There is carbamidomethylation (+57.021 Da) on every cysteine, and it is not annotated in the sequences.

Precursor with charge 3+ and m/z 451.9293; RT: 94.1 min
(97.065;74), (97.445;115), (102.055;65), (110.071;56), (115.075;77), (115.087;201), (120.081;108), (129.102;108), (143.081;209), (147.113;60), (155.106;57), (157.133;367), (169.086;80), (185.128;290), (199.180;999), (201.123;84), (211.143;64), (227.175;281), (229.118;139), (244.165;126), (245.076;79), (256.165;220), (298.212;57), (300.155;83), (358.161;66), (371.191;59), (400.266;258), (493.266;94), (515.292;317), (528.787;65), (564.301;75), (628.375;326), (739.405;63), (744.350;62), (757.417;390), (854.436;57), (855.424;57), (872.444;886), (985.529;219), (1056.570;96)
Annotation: 147.11 = y1, 244.17 = y2, 400.27 = y3, 515.29 = y4, 628.38 = y5, 757.42 = y6, 872.44 = y7, 985.53 = y8, 493.27 = y8²⁺, 1056.57 = y9, 528.79 = y9²⁺, 564.30 = y10²⁺, 227.18 = b2, 298.21 = b3, 129.10 = y1-H2O, 739.41 = y6-H2O, 854.44 = y7-H2O, 855.42 = y7-NH3, 199.18 = a2, 115.09 = int. AA-CO, 143.08 = int. AA, 157.13 = int. LA-CO, 185.13 = int. LA, 201.12 = int. ID-CO, 229.12 = int. ID, 245.08 = int. DE, 256.17 = int. LAA, 300.16 = int. AID, 358.16 = int. IDE, 371.19 = int. AAID, 102.06 = E immonium
Ranked matches:
1. LLAAIDEIDRPK (prob. 99%)
Modified residues: none; Molecular formula: C60H104N16O19; Monoisotopic mass: 1352.7664 Da; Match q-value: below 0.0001; Species: Mus musculus; Observed mass: 1352.766 Da

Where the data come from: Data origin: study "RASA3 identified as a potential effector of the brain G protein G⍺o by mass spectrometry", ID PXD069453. The material is from Mus musculus. Conditions of this sample: material: whole brain lysate immunoprecipitate; treatment: control IgG IP; extract: gel plug in-gel tryptic digest. The protein sample was treated with trypsin for digestion. Run on Q Exactive Plus, fragmented with HCD.